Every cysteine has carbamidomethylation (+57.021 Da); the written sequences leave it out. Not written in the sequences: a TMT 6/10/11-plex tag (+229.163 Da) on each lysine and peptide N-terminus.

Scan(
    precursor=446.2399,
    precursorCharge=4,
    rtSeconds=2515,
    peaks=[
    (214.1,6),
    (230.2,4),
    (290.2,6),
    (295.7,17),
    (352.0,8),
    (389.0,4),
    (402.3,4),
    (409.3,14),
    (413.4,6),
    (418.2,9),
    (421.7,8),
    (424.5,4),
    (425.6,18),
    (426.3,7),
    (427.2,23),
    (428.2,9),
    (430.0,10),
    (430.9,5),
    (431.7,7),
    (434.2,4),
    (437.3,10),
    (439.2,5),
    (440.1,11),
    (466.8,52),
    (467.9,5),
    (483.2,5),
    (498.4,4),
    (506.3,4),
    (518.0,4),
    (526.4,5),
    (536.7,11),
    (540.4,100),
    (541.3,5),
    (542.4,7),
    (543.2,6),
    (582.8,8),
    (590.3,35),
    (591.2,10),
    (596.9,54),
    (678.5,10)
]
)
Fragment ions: 290.2 -> y2 | 427.2 -> y3 | 590.3 -> y4 | 295.7 -> y4++ | 425.6 -> y6++ | 483.2 -> y7++ | 466.8 -> b4++ | 540.4 -> b5++ | 596.9 -> b6++ | 678.5 -> b7++ | 536.7 -> b9+++ | 352.0 -> b2++ or y5++ | 409.3 -> b3++ or y3-H2O | 428.2 -> y3 isotope | 591.2 -> y4 isotope
Top hit: KDN[+0.9840]DFIYHDR
Confidence in the match: 0.95
Modifications: deamidation on N3
Monoisotopic mass: 1780.9150 Da
Error: +8.7 ppm
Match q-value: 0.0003
Protein match: Programmed cell death 6-interacting protein (PDCD6IP, Q8WUM4)

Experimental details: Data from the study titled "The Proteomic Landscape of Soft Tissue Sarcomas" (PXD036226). Sample organism: Homo sapiens. The digesting enzyme was trypsin. Acquisition: CID on Orbitrap Fusion Lumos. Fragment m/z values are accurate only to about 0.5.